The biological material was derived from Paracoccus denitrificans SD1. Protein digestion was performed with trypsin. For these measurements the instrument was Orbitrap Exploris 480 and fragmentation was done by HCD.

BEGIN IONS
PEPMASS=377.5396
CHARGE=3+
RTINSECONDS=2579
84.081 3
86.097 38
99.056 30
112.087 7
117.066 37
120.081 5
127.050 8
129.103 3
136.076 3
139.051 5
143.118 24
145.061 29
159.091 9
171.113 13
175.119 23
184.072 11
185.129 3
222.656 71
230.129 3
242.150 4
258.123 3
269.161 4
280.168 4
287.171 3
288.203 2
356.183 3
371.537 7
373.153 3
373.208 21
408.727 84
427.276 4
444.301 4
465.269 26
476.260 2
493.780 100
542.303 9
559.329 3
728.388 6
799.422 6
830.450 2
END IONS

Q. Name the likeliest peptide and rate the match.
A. GSGLAWDLRR
Confidence: very strong

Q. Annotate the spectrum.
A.
86.097	immonium L/I
112.087	immonium R-NH3
117.066	a2
127.050	b2-H2O
143.118	int GL-CO
145.061	b2
159.091	immonium W
171.113	int GL
175.119	y1
184.072	b3-H2O
185.129	int LA
222.656	y3(2+)
230.129	int AW-CO
242.150	int GLA
258.123	int AW
280.168	y4(2+)
371.537	precursor-H2O(3+)
373.153	int AWD
373.208	y5(2+)
408.727	y6(2+)
427.276	y3-NH3
444.301	y3
465.269	y7(2+)
493.780	y8(2+)
542.303	y4-NH3
559.329	y4
728.388	y5-NH3
799.422	y6-NH3